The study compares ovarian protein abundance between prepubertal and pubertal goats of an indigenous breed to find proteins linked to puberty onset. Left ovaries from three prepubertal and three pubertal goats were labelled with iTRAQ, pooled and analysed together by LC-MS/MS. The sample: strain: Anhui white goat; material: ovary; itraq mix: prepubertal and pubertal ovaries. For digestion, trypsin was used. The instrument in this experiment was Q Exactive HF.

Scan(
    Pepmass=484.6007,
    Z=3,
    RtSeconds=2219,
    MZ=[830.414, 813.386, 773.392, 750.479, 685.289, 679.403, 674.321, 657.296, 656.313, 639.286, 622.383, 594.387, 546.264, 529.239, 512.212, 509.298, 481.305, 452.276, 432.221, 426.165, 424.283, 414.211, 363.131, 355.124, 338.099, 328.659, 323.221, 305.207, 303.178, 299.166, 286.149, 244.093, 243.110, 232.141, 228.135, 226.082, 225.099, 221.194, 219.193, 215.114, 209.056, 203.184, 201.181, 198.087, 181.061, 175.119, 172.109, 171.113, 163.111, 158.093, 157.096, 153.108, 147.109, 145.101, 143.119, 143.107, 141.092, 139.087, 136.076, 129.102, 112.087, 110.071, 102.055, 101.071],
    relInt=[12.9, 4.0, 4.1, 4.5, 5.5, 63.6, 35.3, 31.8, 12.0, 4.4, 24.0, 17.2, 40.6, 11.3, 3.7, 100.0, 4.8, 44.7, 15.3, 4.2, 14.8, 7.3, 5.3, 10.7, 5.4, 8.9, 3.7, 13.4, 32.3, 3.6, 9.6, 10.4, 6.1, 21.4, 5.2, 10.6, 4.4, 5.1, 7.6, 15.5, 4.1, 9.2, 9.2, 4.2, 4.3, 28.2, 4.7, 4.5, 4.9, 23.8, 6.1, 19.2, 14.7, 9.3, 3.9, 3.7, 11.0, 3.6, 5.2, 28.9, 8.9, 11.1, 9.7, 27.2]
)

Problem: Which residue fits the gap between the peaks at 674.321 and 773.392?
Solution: Gap of 99.071 observed, consistent with residue mass 99.068 for valine (V).

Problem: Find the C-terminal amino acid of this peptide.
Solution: R, that is, arginine.

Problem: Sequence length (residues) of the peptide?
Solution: Number of residues: 11.

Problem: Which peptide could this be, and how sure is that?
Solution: {"(itraq8)-FGLGVQNEAGR": "99%"}

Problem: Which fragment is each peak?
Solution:
* 101.071 = imm(Q)
* 102.055 = imm(E)
* 112.087 = imm(R-NH3)
* 129.102 = int. GV-CO
* 143.119 = int. GL-CO
* 157.096 = int. GV
* 158.093 = y1-NH3
* 171.113 = int. GL
* 175.119 = y1
* 215.114 = y2-NH3
* 226.082 = int. NE-H2O
* 228.135 = int. VQ
* 232.141 = y2
* 243.110 = int. QN
* 244.093 = int. NE
* 286.149 = y3-NH3
* 303.178 = y3
* 328.659 = y6-H2O 2+
* 414.211 = y4-H2O
* 424.283 = a1
* 432.221 = y4
* 452.276 = b1
* 481.305 = a2
* 509.298 = b2
* 529.239 = y5-NH3
* 546.264 = y5
* 594.387 = a3
* 622.383 = b3
* 656.313 = y6-H2O
* 657.296 = y6-NH3
* 674.321 = y6
* 679.403 = b4
* 773.392 = y7
* 813.386 = y8-NH3
* 830.414 = y8

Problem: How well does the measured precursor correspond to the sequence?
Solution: By calculation the m/z is 484.6018, which means an error of -2.2 ppm.

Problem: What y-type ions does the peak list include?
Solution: y1, y2, y3, y4, y5, y6, y7 and y8.